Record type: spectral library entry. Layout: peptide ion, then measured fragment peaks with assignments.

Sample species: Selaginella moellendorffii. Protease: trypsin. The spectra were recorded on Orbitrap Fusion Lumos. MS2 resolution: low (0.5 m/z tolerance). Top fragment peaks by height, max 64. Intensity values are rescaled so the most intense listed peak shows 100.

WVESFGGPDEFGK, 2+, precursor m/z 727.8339
241.27	5	?
258.20	11	a2
286.22	9	b2
351.35	8	y3
398.34	4	b3-NH3
415.35	10	b3
480.37	4	y4
485.33	4	?
502.41	9	b4
585.57	7	y11++
614.46	4	?
621.53	7	a5
631.44	14	b5-H2O
632.43	4	?
641.86	4	?
649.45	13	b5
650.79	7	?
660.67	8	?
666.69	6	?
670.75	13	?
688.51	5	b6-H2O
689.46	4	?
692.54	13	y6
693.72	6	y6 isotope
704.65	4	?
706.41	11	b6
707.42	4	b6 isotope
709.67	8	?
710.46	14	?
711.12	5	?
715.36	6	?
716.42	10	?
718.23	7	?
718.99	16	prec-H2O++
719.61	13	?
749.54	29	y7
750.53	8	y7 isotope
763.53	4	b7
799.38	24	?
806.56	90	y8
807.56	23	y8 isotope
855.90	19	?
856.77	10	?
867.82	15	?
891.34	8	?
892.28	4	?
948.47	7	?
953.70	30	y9
954.68	11	y9 isotope
975.62	6	b9
998.98	9	?
1040.71	50	y10
1041.66	21	y10 isotope
1069.79	7	?
1092.88	7	?
1104.69	8	b10
1151.71	8	y11-H2O
1152.71	5	?
1169.78	100	y11
1170.75	41	y11 isotope
1207.92	12	?
1251.82	7	?
1268.88	4	y12
1308.84	4	b12
Match confidence: near certain, 99%

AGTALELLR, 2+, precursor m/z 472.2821
175.13	1	?
199.27	2	?
227.16	3	?
230.23	1	?
283.28	2	?
288.28	1	?
359.60	2	?
396.35	1	?
399.51	5	?
401.41	2	y3
408.57	3	y7++
414.40	4	b5
427.57	1	?
451.04	2	?
454.22	3	?
455.11	1	?
457.67	2	?
460.57	3	?
462.73	4	?
463.54	100	prec-H2O++
464.52	4	?
465.94	3	?
530.44	7	y4
531.46	2	y4 isotope
538.25	1	?
539.53	2	?
543.34	2	?
568.46	1	?
585.64	2	?
589.47	2	?
621.64	2	?
638.57	2	?
639.39	1	?
643.54	7	y5
644.52	3	y5 isotope
656.59	2	b7
714.66	3	y6
715.61	1	y6 isotope
718.58	24	?
719.65	2	?
731.60	1	?
769.60	2	b8
810.71	2	?
831.77	1	?
Match confidence: near certain, 99%

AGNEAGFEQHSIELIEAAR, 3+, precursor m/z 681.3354
372.22	5	b4
426.37	4	b5-NH3
443.38	6	b5
446.40	15	y4
447.40	4	y4 isotope
559.56	22	y5
560.58	11	?
562.49	6	?
603.73	4	?
607.72	11	?
609.14	32	?
609.97	5	?
612.70	15	b12-H2O++
613.67	5	?
621.66	15	b12++
622.51	4	?
625.29	4	?
626.51	5	?
627.27	6	?
630.45	4	?
633.24	4	?
634.68	4	?
639.14	11	y17+++
649.46	6	?
651.79	4	?
664.51	6	?
668.81	5	?
669.49	5	?
670.21	11	?
672.66	16	y6
673.62	5	y6 isotope
689.80	7	?
697.84	12	?
698.73	14	y12++
699.67	6	?
733.93	7	?
734.71	6	?
741.30	26	?
742.38	20	?
743.18	19	?
772.34	17	y13++
773.26	5	?
790.82	20	?
791.77	13	?
792.78	6	?
799.38	12	b15++
800.86	100	y14++
801.69	64	?
802.63	18	?
803.62	5	?
827.34	5	?
836.37	80	y15++
837.25	33	?
838.28	4	?
847.32	8	?
857.18	5	?
863.79	6	?
892.35	5	?
899.33	5	?
900.84	24	y16++
901.63	7	?
911.95	6	?
930.84	7	?
957.97	5	?
Match confidence: near certain, 99%

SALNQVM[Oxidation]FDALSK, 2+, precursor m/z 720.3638
234.22	6	y2
272.28	5	b3
347.35	5	y3
386.31	7	b4
418.48	10	y4
497.38	8	b5-NH3
514.41	14	b5
526.45	5	?
533.46	16	y5
567.55	5	?
576.29	6	?
579.40	8	?
585.05	75	y10++
587.60	6	?
595.54	5	b6-H2O
596.47	15	b6-NH3
613.47	17	b6
633.08	30	?
638.26	7	?
639.10	5	?
641.59	100	y11++
654.53	8	?
658.44	5	?
679.85	6	?
680.52	30	y6
681.51	7	y6 isotope
688.66	15	?
694.77	6	?
698.39	5	?
702.79	12	?
703.53	8	?
706.15	6	?
711.79	59	prec-H2O++
712.54	10	?
743.55	5	b7-NH3
760.53	11	b7
783.55	11	?
827.57	77	y7
828.56	24	y7 isotope
854.64	19	?
890.62	5	b8-NH3
907.55	10	b8
908.65	5	?
926.68	81	y8
927.63	29	y8 isotope
953.66	13	?
1022.64	13	b9
1023.73	5	b9 isotope
1037.72	5	y9-NH3
1054.75	40	y9
1055.75	12	y9 isotope
1076.69	5	b10-NH3
1082.70	15	?
1093.70	9	b10
1151.72	6	y10-NH3
1168.81	53	y10
1169.79	22	y10 isotope
1188.78	6	b11-H2O
1189.76	11	b11-NH3
1206.75	23	b11
1207.74	9	b11 isotope
1213.75	17	?
1293.88	9	b12
1294.84	8	b12 isotope
Match confidence: near certain, 99%

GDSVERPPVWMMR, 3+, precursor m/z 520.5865
293.86	2	?
313.23	9	?
341.21	12	b4-H2O
342.27	2	?
406.47	2	?
415.35	3	?
437.41	2	?
444.34	2	?
445.30	2	?
450.11	3	?
456.19	5	?
457.55	49	y11-H2O+++
458.75	3	?
460.57	4	?
463.52	13	y11+++
464.94	4	?
469.51	3	?
486.28	2	?
493.72	13	?
494.81	3	?
499.74	9	?
500.90	2	?
502.19	3	?
503.28	9	?
504.21	7	?
505.22	6	?
506.15	2	?
508.69	12	?
509.38	3	?
511.16	11	?
512.15	12	?
513.06	2	?
514.00	3	?
514.78	4	?
537.09	8	?
586.45	13	?
587.56	2	?
595.34	3	?
601.61	100	y9++
602.45	14	?
608.46	3	?
623.44	7	?
624.41	5	?
627.55	6	?
630.57	4	?
631.51	2	?
651.15	11	y10++
652.10	2	?
655.36	2	?
665.57	3	?
673.21	3	?
683.52	6	?
684.50	3	?
692.56	6	?
694.70	18	y11++
695.62	2	?
740.17	2	?
748.94	4	?
797.58	10	?
810.56	3	?
811.65	3	?
812.57	5	?
813.54	3	?
841.64	4	?
Match confidence: near certain, 98%

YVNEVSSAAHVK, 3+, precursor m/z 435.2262
136.11	2	?
235.21	17	a2
236.20	3	?
244.20	2	?
263.18	9	b2 or y5++
264.22	2	?
306.87	3	y6++
343.34	3	?
346.90	2	?
350.42	5	y7++
365.98	1	?
377.32	2	?
381.39	2	?
399.74	3	?
400.38	2	?
414.85	3	?
417.02	2	?
420.14	2	?
420.89	1	?
423.29	9	?
423.90	6	?
425.64	6	?
426.58	3	?
428.76	2	?
454.44	4	y4
455.48	3	?
464.48	2	y9++
503.65	2	?
504.46	1	?
506.42	5	b4
507.35	2	b4 isotope
512.68	6	?
513.49	3	?
521.61	100	y10++
522.43	10	?
525.52	4	y5
526.62	1	y5 isotope
529.77	2	?
530.49	1	?
571.22	15	y11++
576.61	2	?
577.47	1	?
579.78	3	?
580.48	10	?
588.57	1	?
605.44	3	b5
606.50	1	b5 isotope
612.49	6	y6
613.53	2	y6 isotope
615.84	2	?
616.64	1	?
641.56	1	?
642.51	1	?
699.54	12	y7
700.54	6	y7 isotope
798.63	4	y8
799.71	2	y8 isotope
Match confidence: near certain, 99%